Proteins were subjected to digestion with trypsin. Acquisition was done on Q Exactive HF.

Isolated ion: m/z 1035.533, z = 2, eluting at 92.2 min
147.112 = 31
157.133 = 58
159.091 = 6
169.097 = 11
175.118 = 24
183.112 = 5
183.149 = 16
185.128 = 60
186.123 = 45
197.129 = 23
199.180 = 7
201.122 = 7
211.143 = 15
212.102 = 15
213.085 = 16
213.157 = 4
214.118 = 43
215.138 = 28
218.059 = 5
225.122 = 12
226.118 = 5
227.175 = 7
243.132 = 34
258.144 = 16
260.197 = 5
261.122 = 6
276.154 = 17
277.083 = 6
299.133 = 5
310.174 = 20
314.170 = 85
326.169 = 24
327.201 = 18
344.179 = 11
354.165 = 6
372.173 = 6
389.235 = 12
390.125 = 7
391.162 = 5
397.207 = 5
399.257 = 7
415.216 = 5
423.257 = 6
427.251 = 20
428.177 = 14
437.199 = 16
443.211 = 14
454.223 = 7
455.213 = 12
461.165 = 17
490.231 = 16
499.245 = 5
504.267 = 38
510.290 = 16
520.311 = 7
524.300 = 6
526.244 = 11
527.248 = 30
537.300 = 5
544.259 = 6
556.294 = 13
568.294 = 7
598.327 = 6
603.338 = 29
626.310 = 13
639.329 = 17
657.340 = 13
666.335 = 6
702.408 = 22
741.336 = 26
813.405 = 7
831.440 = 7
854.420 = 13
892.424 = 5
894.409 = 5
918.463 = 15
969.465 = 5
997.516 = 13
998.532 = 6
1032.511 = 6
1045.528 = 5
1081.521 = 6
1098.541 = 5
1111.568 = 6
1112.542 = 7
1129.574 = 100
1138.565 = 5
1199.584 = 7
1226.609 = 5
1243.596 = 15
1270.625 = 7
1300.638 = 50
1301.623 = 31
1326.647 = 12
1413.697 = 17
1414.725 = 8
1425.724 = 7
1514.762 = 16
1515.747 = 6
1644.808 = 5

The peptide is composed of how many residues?
It contains 19 residues.

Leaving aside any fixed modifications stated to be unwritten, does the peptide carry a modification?
None.

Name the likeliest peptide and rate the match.
AIEIETLGNPNSEVVDIEK (confident)

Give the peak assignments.
y10 1129.57; b3 314.17; b2 185.13; a2 157.13; y12 1300.64; y4 504.27; internal IE 243.13; y1 147.11; y5 603.34; internal TL 215.14; internal IET-H2O 326.17; internal TL-H2O 197.13; y6 702.41; b4 427.25; b6-H2O 639.33; y2 276.15; y13 1413.70; y2-H2O 258.14; y14 1514.76; y8 918.46; internal NP 212.10; y11 1243.60; internal EVVD 443.21; internal PNSE 428.18; internal PNSEVV 626.31; b6 657.34; b5 556.29; y3 389.24; internal IE-H2O 225.12; internal IET 344.18; y15-H2O^2 813.41; a4 399.26; y7 831.44; y10-NH3 1112.54; internal EIE-H2O 354.17; internal EIE 372.17; y10-H2O 1111.57; y9 1032.51; internal PNS 299.13; y11-NH3 1226.61; internal SEVV 415.22

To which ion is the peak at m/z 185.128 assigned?
m/z 185.128, ion b2, the first 2 residues (AI), charge 1+.

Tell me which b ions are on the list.
b2, b3, b4, b5 and b6.